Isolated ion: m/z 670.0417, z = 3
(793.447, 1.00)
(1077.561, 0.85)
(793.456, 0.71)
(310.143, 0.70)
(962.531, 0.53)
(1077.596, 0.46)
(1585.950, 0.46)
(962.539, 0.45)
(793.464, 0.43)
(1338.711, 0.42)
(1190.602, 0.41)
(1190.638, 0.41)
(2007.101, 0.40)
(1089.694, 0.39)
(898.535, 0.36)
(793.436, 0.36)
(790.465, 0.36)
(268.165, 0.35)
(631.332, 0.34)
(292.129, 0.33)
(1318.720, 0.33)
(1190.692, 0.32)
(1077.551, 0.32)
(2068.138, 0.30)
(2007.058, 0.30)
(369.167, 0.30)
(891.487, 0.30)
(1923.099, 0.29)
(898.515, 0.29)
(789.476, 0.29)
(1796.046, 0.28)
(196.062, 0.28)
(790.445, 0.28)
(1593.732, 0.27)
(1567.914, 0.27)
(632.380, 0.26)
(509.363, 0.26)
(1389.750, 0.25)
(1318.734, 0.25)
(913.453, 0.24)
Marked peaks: 632.380 -> y6, 790.445 -> y8, 891.487 -> y9, 962.531 -> y10, 1077.551 -> y11, 1190.638 -> y12, 1318.734 -> y13, 1389.750 -> y14, 793.447 -> y16 2+, 1796.046 -> y18, 898.515 -> y18 2+, 310.143 -> b3, 292.129 -> b3-H2O, 268.165 -> int. PVA
Candidate: DPPIPVAKIDATSASVLASR
Confidence: almost certain, 99%
Could also be: none found
PTMs: none; Chemical formula: C88H150N24O29; Precursor mass error: +1.6 ppm; Share of listed intensity explained: 36%; Source protein: Protein disulfide-isomerase A4 (PDIA4, P13667); Species: Homo sapiens

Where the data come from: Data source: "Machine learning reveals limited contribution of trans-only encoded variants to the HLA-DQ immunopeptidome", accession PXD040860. The sample originates from Homo sapiens. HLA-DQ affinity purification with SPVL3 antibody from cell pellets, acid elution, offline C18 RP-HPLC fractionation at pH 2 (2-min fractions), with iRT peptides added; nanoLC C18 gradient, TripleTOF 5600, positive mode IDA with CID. Recorded for this sample: run type: fraction series; strain: IHW09043; material: HLA-homozygous B lymphoblastoid cells; medium: RPMI with 15% fetal bovine serum and sodium pyruvate; extract: HLA-DQ-bound peptides (SPVL3 antibody affinity eluate); fraction: RP-HPLC fraction 22. The peptides went into the measurement without being digested by a protease. Acquisition instrument: TripleTOF 5600.